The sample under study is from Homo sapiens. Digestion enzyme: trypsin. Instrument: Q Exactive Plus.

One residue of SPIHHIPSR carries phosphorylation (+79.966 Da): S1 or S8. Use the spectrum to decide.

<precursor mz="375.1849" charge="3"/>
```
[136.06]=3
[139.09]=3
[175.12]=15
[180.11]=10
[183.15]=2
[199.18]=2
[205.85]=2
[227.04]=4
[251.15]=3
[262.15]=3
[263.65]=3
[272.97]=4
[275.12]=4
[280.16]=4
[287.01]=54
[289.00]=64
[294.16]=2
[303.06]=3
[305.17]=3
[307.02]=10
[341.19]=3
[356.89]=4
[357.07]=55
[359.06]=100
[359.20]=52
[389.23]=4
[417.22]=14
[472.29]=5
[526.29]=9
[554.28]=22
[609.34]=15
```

The evidence from y3++ at 180.11, y3 at 359.20 and y5 at 609.34 fits S1 and not S8. Localized to S1: S(ph)PIHHIPSR.

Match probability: 99%
Peak labels: 175.12 is y1, 262.15 is y2, 359.20 is y3, 180.11 is y3++, 472.29 is y4, 609.34 is y5, 305.17 is y5++, 341.19 is y3-H2O, 280.16 is b3-H3PO4, 417.22 is b4-H3PO4, 554.28 is b5-H3PO4